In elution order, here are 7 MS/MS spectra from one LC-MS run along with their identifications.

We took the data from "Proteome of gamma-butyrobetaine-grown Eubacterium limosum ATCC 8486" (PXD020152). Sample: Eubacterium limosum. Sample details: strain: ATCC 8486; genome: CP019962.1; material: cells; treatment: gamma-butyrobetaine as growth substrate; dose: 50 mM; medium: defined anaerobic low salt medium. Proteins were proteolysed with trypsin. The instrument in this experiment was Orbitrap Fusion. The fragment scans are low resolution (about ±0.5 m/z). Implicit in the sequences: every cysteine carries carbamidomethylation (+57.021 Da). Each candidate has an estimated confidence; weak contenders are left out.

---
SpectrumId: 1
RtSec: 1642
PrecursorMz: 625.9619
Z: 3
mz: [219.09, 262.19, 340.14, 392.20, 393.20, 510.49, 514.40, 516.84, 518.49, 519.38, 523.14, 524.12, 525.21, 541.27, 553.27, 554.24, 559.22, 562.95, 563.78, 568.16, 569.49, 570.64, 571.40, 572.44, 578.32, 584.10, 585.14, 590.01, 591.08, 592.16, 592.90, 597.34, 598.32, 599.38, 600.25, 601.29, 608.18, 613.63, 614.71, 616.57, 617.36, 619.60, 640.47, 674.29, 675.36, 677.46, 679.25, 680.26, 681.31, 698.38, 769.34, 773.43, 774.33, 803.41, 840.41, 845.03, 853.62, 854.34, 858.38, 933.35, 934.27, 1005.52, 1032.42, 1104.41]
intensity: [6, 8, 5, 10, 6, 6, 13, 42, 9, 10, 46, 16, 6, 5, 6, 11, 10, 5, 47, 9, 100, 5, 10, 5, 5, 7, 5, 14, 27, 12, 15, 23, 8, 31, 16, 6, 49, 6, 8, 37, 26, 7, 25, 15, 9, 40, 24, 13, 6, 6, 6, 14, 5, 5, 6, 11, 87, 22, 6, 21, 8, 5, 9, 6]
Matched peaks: y_3 392.20; y_4 523.14; y_4++ 262.19; y_6 679.25; y_6++ 340.14; y_9++ 518.49; y_10++ 554.24; y_11++ 590.01; y_12++ 640.47; y_16++ 853.62; b_6 597.34; b_7 698.38; b_8 769.34; b_9 840.41; b_12++ 599.38; b_14++ 677.46; y_4 13C 524.12; b_6 13C 598.32; y_6 13C 680.26
Match: AVPTDITAANNEGVMCGR - 0.90
Cleavages seen: 8 of 17
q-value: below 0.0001
Neutral mass: 1874.864 Da

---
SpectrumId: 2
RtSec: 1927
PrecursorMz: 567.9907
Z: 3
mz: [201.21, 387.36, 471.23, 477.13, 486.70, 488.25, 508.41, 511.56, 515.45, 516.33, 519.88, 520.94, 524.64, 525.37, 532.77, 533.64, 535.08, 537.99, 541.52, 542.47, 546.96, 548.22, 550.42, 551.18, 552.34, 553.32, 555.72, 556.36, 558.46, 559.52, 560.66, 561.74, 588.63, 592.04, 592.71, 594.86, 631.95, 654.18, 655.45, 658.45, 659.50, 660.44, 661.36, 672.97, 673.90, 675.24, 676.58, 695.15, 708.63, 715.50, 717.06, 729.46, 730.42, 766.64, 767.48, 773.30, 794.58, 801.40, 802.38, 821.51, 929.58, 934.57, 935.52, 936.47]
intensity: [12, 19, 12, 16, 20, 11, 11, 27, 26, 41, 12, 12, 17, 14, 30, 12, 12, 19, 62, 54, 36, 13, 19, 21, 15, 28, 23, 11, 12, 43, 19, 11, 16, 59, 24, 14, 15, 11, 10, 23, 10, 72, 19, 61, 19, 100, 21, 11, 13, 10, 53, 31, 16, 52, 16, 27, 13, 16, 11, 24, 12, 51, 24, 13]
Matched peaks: y_7 773.30; y_7++ 387.36; y_9++ 524.64; y_11++ 631.95; y_12++ 660.44; y_13++ 717.06; y_14++ 766.64; b_6 553.32; b_8 801.40; b_9 929.58; b_8 13C 802.38
Match: VAVLGLTFKPGTDDLR - 0.99
Cleavages seen: 8 of 15
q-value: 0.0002
Neutral mass: 1700.950 Da

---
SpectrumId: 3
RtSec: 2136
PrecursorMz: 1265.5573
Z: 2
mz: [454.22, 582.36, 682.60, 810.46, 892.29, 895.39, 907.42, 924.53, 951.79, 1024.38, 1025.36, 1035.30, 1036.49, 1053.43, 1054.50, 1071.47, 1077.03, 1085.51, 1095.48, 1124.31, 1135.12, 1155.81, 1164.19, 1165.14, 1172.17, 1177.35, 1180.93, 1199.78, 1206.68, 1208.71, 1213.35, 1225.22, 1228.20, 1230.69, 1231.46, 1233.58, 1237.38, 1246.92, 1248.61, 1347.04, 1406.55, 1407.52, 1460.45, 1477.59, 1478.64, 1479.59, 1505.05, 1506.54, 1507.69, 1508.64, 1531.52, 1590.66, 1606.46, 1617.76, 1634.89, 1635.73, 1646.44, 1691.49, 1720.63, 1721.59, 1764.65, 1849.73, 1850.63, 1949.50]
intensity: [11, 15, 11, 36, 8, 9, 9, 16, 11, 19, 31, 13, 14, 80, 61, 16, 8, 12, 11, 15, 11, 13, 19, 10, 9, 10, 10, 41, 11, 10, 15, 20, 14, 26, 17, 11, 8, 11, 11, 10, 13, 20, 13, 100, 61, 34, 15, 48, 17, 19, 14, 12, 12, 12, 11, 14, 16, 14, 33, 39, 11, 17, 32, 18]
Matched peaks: y_7 895.39; y_8 1024.38; y_12 1477.59; y_13 1606.46; y_15 1720.63; y_16 1849.73; b_4 454.22; b_5 582.36; b_7 810.46; b_9 924.53; b_10 1053.43; b_13 1407.52; b_14 1506.54; b_15 1635.73; b_16 1764.65; b_9-NH3 907.42; b_10-H2O 1035.30; b_10-NH3 1036.49; b_15-H2O 1617.76; b_10 13C 1054.50; y_12 13C 1478.64; b_14 13C 1507.69; y_15 13C 1721.59
Match: NPELQVEGGEPQEVEENFDWAN - 0.90
Cleavages seen: 10 of 21
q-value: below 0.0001
Neutral mass: 2529.100 Da

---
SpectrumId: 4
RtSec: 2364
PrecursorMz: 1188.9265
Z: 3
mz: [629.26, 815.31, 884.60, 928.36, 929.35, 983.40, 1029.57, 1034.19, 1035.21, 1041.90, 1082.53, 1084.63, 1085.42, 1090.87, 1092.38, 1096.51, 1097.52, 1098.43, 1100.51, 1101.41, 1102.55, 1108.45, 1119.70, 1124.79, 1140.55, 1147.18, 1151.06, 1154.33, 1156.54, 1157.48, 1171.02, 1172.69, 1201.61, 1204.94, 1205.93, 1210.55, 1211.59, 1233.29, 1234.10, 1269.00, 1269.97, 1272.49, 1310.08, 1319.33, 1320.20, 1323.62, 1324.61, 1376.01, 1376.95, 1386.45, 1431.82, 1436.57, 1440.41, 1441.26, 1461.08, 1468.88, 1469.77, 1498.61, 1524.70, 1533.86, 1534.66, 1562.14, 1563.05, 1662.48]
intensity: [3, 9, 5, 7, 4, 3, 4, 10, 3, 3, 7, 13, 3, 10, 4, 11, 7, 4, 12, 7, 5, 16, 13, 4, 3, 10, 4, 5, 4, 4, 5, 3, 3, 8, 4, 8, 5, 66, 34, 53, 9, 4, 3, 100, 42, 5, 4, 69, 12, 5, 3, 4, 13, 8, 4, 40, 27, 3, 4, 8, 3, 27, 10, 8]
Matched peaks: y_10 1096.51; y_11 1210.55; y_12 1323.62; y_18++ 983.40; y_19++ 1034.19; y_20++ 1090.87; y_21++ 1147.18; y_23++ 1233.29; y_24++ 1269.00; y_25++ 1319.33; y_26++ 1376.01; y_27++ 1440.41; y_28++ 1468.88; y_30++ 1562.14; y_31+++ 1084.63; y_32+++ 1108.45; b_6 629.26; b_8 815.31; b_9 928.36; b_10 1029.57; b_11 1100.51; b_12 1157.48; b_13 1272.49; b_15 1498.61; b_9 13C 929.35; y_10 13C 1097.52; b_11 13C 1101.41; y_11 13C 1211.59; y_12 13C 1324.61
Match: IEAEGEGEITAGDIITDADVEILNPDMHIATLAK - 0.99
Cleavages seen: 17 of 33
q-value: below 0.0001
Neutral mass: 3563.758 Da

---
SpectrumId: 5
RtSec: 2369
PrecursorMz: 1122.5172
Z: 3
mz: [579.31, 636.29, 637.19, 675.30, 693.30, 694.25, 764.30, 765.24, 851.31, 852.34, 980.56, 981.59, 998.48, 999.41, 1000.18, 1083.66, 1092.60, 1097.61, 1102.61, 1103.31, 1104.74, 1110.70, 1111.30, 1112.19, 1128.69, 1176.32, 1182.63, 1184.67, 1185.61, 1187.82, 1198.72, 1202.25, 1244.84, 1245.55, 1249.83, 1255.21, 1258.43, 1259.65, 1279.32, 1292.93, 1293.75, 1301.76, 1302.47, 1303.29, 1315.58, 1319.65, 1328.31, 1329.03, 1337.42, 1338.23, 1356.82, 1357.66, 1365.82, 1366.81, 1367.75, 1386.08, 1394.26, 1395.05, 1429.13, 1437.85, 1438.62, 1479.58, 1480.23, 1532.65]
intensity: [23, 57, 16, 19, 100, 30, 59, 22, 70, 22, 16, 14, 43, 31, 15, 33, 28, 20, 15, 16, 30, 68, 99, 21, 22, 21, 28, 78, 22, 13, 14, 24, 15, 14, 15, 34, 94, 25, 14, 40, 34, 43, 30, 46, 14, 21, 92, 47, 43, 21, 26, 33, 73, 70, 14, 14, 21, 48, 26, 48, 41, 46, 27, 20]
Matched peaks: y_5 579.31; y_6 636.29; y_7 693.30; y_8 764.30; y_9 851.31; y_10 998.48; y_12 1182.63; b_18++ 1092.60; b_20++ 1184.67; b_21++ 1258.43; b_22++ 1301.76; b_24++ 1365.82; b_25++ 1394.26; b_26++ 1437.85; y_7-H2O 675.30; b_24-H2O++ 1356.82; b_11 or b_23++ 1337.42; y_6 13C 637.19; y_7 13C 694.25; y_8 13C 765.24; y_9 13C 852.34; y_10 13C 999.41
Match: EYVVEELCDEAFDKDIDIALFSAGGSTSER - 0.90
Cleavages seen: 8 of 29
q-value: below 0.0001
Neutral mass: 3364.530 Da

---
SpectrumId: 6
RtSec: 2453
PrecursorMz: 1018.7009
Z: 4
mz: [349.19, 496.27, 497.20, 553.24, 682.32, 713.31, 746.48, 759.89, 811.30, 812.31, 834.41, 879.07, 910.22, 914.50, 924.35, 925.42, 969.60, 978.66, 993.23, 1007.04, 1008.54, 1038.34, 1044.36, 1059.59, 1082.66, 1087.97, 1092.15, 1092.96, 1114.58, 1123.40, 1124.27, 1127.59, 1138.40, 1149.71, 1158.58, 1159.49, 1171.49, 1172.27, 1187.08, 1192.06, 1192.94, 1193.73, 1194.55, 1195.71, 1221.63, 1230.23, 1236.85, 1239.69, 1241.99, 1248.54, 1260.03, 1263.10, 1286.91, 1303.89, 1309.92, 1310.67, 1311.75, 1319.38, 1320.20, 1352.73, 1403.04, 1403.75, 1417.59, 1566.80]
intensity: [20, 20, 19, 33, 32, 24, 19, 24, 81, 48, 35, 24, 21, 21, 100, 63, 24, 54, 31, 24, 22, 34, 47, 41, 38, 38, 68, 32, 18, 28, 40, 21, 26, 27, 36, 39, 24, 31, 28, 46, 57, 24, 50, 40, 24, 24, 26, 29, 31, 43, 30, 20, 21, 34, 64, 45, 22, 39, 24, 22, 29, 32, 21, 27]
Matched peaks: y_3 349.19; y_4 496.27; y_5 553.24; y_6 682.32; y_7 811.30; y_8 924.35; y_10 1138.40; y_15++ 910.22; y_20++ 1158.58; y_22++ 1260.03; y_23++ 1309.92; b_11 1123.40; b_18++ 879.07; b_19++ 914.50; b_20++ 978.66; b_22++ 1092.15; b_23++ 1127.59; b_24++ 1192.06; b_25++ 1248.54; y_20-H2O++ 1149.71; b_20-H2O++ 969.60; b_25-H2O++ 1239.69; b_12 or y_21++ 1194.55; y_7 13C 812.31; y_8 13C 925.42
Match: ACEASNASTCAAGTTTMAAQNLAELCYDTLIEEGFMAK - 0.90
Cleavages seen: 17 of 37
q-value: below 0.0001
Neutral mass: 4070.774 Da

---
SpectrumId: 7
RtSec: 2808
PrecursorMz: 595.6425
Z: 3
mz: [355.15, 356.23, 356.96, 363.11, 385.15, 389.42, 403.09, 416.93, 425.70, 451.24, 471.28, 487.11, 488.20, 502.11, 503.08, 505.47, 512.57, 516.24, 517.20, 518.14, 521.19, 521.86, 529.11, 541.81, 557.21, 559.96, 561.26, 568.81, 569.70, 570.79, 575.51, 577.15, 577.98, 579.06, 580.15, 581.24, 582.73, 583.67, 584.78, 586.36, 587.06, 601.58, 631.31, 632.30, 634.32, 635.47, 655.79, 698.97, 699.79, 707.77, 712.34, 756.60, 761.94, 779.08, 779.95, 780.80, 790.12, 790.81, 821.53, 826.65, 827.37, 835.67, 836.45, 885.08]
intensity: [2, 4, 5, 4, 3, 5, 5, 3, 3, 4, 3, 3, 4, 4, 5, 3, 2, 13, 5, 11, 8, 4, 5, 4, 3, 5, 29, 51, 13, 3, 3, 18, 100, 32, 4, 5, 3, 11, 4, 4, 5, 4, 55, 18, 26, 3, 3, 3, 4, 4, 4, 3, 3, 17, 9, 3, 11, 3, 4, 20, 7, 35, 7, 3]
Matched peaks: y_4 518.14; y_5 631.31; b_5 471.28; b_7 712.34; b_11++ 577.98; b_12++ 634.32; b_14++ 779.08; b_15++ 835.67; b_11-H2O++ 568.81; b_15-H2O++ 826.65; y_5 13C 632.30
Match: ENVAGQILDTILECLP - 0.90
Cleavages seen: 6 of 15
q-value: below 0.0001
Neutral mass: 1783.906 Da